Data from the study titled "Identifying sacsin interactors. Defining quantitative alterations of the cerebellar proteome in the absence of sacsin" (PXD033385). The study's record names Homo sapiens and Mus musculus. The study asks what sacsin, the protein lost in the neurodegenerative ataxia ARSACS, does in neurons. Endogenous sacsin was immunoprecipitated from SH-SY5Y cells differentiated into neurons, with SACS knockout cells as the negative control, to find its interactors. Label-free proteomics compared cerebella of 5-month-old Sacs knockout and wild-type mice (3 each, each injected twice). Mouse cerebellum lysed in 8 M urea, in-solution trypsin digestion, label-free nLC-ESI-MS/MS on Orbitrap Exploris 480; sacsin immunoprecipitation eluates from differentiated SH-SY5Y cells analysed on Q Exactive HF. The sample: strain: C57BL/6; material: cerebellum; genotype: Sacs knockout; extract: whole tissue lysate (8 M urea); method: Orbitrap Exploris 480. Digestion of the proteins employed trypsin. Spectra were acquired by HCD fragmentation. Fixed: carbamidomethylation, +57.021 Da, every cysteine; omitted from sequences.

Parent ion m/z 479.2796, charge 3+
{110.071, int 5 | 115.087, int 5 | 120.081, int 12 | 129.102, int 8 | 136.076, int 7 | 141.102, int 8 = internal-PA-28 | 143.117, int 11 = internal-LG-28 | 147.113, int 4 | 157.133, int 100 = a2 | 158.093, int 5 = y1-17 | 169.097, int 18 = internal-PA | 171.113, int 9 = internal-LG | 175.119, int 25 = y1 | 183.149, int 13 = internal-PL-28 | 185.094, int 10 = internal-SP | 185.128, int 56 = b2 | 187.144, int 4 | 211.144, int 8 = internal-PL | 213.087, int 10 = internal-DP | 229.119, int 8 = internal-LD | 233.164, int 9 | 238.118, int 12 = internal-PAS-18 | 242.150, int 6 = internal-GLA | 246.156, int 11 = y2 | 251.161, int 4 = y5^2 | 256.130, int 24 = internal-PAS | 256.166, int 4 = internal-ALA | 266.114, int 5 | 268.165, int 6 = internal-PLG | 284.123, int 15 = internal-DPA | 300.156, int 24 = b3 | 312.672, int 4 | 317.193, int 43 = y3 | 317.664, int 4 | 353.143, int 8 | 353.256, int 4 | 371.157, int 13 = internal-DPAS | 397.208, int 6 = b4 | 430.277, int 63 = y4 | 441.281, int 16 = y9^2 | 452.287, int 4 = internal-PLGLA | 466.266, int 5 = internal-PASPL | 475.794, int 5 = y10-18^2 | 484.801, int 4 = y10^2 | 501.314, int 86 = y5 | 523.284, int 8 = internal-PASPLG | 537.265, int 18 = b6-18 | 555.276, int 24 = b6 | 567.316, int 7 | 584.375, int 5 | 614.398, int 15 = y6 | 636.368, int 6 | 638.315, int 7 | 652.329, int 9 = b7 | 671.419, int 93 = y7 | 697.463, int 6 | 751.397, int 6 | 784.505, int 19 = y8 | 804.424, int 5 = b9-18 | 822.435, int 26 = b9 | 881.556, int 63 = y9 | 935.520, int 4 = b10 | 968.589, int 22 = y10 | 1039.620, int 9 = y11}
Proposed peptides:
- ALDPASPLGLALAAR (prob. 0.99)
Modifications: none | Elemental formula: C64H110N18O19 | Monoisotopic mass: 1434.8195 Da | Precursor error: -1.7 ppm | Intensity explained: 89% | Bond coverage: 13 of 14 | Residues whose order the peaks leave open: A1-L2